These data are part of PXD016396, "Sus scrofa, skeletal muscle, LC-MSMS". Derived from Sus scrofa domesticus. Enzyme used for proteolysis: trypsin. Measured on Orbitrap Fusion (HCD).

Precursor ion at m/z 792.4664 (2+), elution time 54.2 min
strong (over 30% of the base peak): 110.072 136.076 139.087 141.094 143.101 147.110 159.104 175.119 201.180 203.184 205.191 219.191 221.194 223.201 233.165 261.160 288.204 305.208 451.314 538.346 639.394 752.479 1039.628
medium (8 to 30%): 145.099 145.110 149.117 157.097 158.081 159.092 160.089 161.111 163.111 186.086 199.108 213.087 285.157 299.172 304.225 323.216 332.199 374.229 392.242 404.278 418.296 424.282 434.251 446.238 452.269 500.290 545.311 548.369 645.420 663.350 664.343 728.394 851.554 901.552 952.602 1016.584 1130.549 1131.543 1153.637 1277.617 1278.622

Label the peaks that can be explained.
451.314 y(1); 538.346 y(2); 639.394 y(3); 752.479 y(4); 851.554 y(5); 952.602 y(6); 1039.628 y(7); 261.160 b(2); 332.199 b(3); 446.238 b(4); 545.311 b(5); 233.165 a(2); 285.157 int. ANV; 299.172 int. LAN

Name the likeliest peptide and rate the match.
FLANVSTVLTSK[iTRAQ8plex] (high)

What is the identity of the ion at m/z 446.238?
The m/z 446.238 peak is b(4), meaning the first 4 residues (FLAN), charge 1+.

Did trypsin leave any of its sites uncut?
None present.

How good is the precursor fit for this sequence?
Theory gives m/z 792.4691; the error is then -3.4 ppm.